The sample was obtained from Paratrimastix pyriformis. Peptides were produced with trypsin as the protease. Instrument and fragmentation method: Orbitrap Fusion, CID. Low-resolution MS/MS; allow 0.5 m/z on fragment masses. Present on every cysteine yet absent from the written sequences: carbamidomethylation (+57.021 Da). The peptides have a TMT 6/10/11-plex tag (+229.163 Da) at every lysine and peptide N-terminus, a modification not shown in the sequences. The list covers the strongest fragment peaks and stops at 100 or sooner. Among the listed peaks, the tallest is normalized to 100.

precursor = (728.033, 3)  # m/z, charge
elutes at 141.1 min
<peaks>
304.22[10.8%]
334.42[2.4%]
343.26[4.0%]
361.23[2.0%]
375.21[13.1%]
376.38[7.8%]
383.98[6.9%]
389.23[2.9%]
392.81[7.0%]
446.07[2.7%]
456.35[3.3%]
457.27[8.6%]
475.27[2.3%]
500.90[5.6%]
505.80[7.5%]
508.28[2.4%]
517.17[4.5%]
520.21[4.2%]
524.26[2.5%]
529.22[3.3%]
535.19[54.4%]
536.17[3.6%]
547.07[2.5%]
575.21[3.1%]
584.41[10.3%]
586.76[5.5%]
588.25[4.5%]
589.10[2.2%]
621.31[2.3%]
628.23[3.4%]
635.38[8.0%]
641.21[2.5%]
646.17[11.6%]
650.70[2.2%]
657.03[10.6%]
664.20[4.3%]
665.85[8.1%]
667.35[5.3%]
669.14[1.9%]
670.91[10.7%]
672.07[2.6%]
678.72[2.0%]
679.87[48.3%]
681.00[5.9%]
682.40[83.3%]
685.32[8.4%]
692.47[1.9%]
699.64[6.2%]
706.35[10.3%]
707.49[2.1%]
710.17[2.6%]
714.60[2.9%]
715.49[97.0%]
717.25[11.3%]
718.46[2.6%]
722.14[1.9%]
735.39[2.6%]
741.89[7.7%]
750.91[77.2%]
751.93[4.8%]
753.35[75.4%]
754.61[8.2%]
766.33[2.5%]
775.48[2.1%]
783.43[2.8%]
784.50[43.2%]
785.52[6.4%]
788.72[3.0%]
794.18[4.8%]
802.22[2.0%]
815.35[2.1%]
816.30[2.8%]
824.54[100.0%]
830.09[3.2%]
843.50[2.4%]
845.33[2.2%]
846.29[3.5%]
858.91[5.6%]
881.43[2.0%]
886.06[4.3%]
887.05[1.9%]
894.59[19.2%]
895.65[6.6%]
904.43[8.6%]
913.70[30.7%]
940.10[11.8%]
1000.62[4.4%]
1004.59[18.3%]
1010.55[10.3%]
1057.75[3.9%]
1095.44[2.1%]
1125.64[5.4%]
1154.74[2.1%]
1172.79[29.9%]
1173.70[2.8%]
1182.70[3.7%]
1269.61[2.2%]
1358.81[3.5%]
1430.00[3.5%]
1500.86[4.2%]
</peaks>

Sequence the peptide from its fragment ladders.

The precursor ion (m/z 728.033, charge 3+) has a neutral mass of 2181.077 Da.

In the y series, reading runs from the C-terminus and begins at water plus a proton (19.018):
y2 304.22: +285.20 = a mass that would fit E + R, or V + W
y3 375.21: +70.99 = A
y4 535.19: +159.98 = C(+57.02)
y5 682.40: +147.21 = F
y6 753.35: +70.95 = A
y8 1010.55: +257.20 = a mass that would fit A + W, or C(+57.02) + P, or E + Q, or R + T
y9 1125.64: +115.09 = D
y11 1269.61: +143.97 = a mass that would fit G + S
Difference between MH+ and the last y ion: 912.47 = an unresolved gap

The b ladder begins at 1.007 (a proton) and is read from the N-terminus:
b1 343.26: +342.25 = L/I with the terminal +229.16
b2 456.35: +113.09 = L/I
b3 584.41: +128.06 = Q
b4 685.32: +100.91 = T
b5 784.50: +99.18 = V
b6 913.70: +129.20 = E
b7 1000.62: +86.92 = S
b8 1057.75: +57.13 = G
b9 1172.79: +115.04 = D
b10 1358.81: +186.02 = W
b12 1500.86: +142.05 = maybe A + A

Between the cleavages of b 1358.81 and y 753.35, by the precursor mass: 70.93 = A

Sequence with mass gaps: LLQTVESGDWAAFCA[285.20]. L stands for leucine or isoleucine, which have the same mass.

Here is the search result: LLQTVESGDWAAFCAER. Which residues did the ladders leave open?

The gap of 285.20 is ER, calculated 285.144.
Calculated mass 2181.073 Da; observed 2181.077 Da.

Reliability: secure, 99%
Peak labels:
y2+: 304.22
b1+: 343.26
y3+: 375.21
b2+: 456.35
b6++: 457.27
y8++: 505.80
y4+: 535.19
y4+ 13C: 536.17
b3+: 584.41
y11++: 635.38
b10-H2O++: 670.91
b10++: 679.87
y5+: 682.40
b4+: 685.32
b11-H2O++: 706.35
b11++: 715.49
y6-H2O+: 735.39
b12++: 750.91
y6+: 753.35
b5+: 784.50
b5+ 13C: 785.52
y7+ or b13++: 824.54
b14++: 904.43
b6+: 913.70
b15++: 940.10
b7+: 1000.62
b16++: 1004.59
y8+: 1010.55
b8+: 1057.75
y9+: 1125.64
b9+: 1172.79
b9+ 13C: 1173.70
y11+: 1269.61
b10+: 1358.81
b12+: 1500.86